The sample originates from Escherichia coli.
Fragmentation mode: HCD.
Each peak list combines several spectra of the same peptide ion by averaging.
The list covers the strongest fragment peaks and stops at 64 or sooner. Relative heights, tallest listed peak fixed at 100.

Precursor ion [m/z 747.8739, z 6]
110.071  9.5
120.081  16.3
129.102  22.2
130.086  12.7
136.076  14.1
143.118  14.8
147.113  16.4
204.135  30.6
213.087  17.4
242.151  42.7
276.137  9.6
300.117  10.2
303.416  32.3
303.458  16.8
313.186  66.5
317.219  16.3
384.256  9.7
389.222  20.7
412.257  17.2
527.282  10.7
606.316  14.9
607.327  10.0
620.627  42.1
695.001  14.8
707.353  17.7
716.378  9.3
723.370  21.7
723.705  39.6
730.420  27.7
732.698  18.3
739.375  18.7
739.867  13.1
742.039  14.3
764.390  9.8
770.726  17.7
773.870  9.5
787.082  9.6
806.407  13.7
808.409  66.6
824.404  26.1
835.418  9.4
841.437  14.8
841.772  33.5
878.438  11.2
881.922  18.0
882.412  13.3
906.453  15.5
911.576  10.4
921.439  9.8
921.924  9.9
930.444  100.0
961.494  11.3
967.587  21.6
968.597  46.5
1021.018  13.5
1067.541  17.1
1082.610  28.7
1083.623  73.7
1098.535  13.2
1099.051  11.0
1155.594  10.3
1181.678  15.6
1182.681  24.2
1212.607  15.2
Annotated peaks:
mz,ion
147.11,y1
317.22,y3
606.32,y12^2+
707.35,y14^2+
824.40,y16^2+
881.92,y17^2+
930.44,y18^2+
620.63,y18^3+
723.37,y41^6+
276.14,b2
389.22,b3
607.33,b5
695.00,b19^3+
1098.54,b20^2+
732.70,b20^3+
808.41,b22^3+
841.44,b23^3+
129.10,y1-H2O
130.09,y1-NH3
921.44,y18-H2O^2+
921.92,y18-NH3^2+
764.39,b14-H2O^2+
300.12,int(PDS)
110.07,imm(H)
120.08,imm(F)
841.77,b23^3+ 13C
882.41,y17^2+ 13C
1099.05,b20^2+ 13C
First choice: M(ox)KLFAQGTSLDLSHPHVM(ox)GILNVTPDSFSDGGTHNSLIDAVK
Match probability: 0.90
Formula: C195H309N53O64S2
Monoisotopic mass: 4481.1995 Da
Explained intensity: 44%
Cleavages seen: 15 of 41
Organism: Escherichia coli